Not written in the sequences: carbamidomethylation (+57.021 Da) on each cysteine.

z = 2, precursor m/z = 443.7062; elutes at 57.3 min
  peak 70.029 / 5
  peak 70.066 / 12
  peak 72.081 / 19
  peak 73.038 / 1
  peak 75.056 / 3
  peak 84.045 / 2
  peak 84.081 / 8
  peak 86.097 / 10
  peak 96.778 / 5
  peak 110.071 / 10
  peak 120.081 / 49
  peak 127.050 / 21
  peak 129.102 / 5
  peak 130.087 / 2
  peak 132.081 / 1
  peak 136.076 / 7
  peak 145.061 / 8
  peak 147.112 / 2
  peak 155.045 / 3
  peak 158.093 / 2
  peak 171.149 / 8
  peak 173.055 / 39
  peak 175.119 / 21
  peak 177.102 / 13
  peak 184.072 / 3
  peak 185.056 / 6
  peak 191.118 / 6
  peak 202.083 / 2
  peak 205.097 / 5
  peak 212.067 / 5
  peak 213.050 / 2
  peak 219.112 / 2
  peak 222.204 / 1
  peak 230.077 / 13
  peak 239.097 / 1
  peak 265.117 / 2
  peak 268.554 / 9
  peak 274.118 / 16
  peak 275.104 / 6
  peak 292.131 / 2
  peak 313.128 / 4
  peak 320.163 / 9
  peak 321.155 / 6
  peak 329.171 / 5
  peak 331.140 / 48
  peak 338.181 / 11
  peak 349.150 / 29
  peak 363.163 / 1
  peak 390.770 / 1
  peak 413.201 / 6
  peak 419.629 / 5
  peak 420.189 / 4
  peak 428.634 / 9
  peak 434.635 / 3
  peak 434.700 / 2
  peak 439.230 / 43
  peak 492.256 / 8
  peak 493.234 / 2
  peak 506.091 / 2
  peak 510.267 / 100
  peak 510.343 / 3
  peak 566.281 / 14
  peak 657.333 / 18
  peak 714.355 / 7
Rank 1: GN(deam)GFATYR [secure, 98%]
Precursor mass error: -0.3 ppm
Explained intensity: 58%
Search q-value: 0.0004
Species: Escherichia coli
Measured neutral mass: 885.398 Da
Order taken from the database: G1-N2
Peak assignments:
  peak 70.029 / 5 unknown
  peak 70.066 / 12 unknown
  peak 72.081 / 19 unknown
  peak 73.038 / 1 unknown
  peak 75.056 / 3 unknown
  peak 84.045 / 2 unknown
  peak 84.081 / 8 unknown
  peak 86.097 / 10 unknown
  peak 96.778 / 5 unknown
  peak 110.071 / 10 unknown
  peak 120.081 / 49 immonium F
  peak 127.050 / 21 unknown
  peak 129.102 / 5 unknown
  peak 130.087 / 2 unknown
  peak 132.081 / 1 unknown
  peak 136.076 / 7 immonium Y
  peak 145.061 / 8 a2
  peak 147.112 / 2 unknown
  peak 155.045 / 3 b2-H2O
  peak 158.093 / 2 y1-NH3
  peak 171.149 / 8 unknown
  peak 173.055 / 39 b2
  peak 175.119 / 21 y1
  peak 177.102 / 13 internal-GF-CO
  peak 184.072 / 3 unknown
  peak 185.056 / 6 unknown
  peak 191.118 / 6 internal-FA-CO
  peak 202.083 / 2 a3
  peak 205.097 / 5 internal-GF
  peak 212.067 / 5 b3-H2O
  peak 213.050 / 2 b3-NH3
  peak 219.112 / 2 internal-FA
  peak 222.204 / 1 unknown
  peak 230.077 / 13 b3
  peak 239.097 / 1 unknown
  peak 265.117 / 2 internal-TY
  peak 268.554 / 9 unknown
  peak 274.118 / 16 unknown
  peak 275.104 / 6 unknown
  peak 292.131 / 2 unknown
  peak 313.128 / 4 unknown
  peak 320.163 / 9 y5-H2O++
  peak 321.155 / 6 y2-NH3
  peak 329.171 / 5 y5++
  peak 331.140 / 48 unknown
  peak 338.181 / 11 y2
  peak 349.150 / 29 unknown
  peak 363.163 / 1 unknown
  peak 390.770 / 1 unknown
  peak 413.201 / 6 unknown
  peak 419.629 / 5 unknown
  peak 420.189 / 4 unknown
  peak 428.634 / 9 unknown
  peak 434.635 / 3 unknown
  peak 434.700 / 2 precursor-H2O++
  peak 439.230 / 43 y3
  peak 492.256 / 8 y4-H2O
  peak 493.234 / 2 y4-NH3
  peak 506.091 / 2 unknown
  peak 510.267 / 100 y4
  peak 510.343 / 3 unknown
  peak 566.281 / 14 unknown
  peak 657.333 / 18 y5
  peak 714.355 / 7 y6

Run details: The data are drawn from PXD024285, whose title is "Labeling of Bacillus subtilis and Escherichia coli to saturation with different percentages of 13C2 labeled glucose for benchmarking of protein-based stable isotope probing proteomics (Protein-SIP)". Species listed for the study: Escherichia coli and Bacillus subtilis subsp. subtilis 6051-HGW. Benchmark for protein-based stable isotope probing: Escherichia coli and Bacillus subtilis pure cultures were grown to saturation labeling with glucose in which 0 to 10% was replaced by single-carbon labeled 13C2 glucose (eight levels, triplicate cultures). Proteomes were measured to test algorithms estimating 13C content of peptides. Conditions of this sample: strain: K12; material: cells; medium: M9 minimal medium with glucose; treatment: glucose-2-13C labeling; dose: 0% 13C2 glucose (natural abundance). Digestion: trypsin. Instrument: Q Exactive Plus (fragmentation by HCD).